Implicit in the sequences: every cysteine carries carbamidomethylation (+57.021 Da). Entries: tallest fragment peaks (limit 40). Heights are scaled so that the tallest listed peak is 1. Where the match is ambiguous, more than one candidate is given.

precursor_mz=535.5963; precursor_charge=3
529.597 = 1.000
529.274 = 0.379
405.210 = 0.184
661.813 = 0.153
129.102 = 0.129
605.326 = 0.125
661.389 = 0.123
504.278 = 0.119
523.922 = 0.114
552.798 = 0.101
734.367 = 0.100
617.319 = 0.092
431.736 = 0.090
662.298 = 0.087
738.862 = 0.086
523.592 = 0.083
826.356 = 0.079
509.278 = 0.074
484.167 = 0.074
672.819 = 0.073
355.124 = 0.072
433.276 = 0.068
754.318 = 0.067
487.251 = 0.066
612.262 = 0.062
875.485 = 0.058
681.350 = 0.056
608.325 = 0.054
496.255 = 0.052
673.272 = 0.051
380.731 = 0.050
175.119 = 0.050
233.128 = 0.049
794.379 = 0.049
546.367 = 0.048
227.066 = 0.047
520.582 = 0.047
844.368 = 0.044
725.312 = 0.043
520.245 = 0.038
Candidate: QDQELEKETVTER
P(correct): 0.99
Lower-ranked matches: none in contention
Mods: none; Chemical formula: C65H109N19O28; Theoretical neutral mass: 1603.7689 Da; Mass error: -1.2 ppm; Intensity explained: 54%; Bond coverage: 11 of 12
Fragment matches: 175.119: y1, 227.066: b2-NH3, 355.124: b3-NH3, 405.210: y3, 431.736: y7²⁺, 484.167: b4-NH3, 487.251: y4-NH3, 496.255: y8²⁺, 504.278: y4, 529.597: prec-H2O³⁺, 552.798: y9²⁺, 605.326: y5, 617.319: y10²⁺, 681.350: y11²⁺, 725.312: b6-H2O, 734.367: y6, 738.862: y12²⁺

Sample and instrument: The sample: run type: standard. Acquired with HCD fragmentation. The sample consists of synthetic peptides.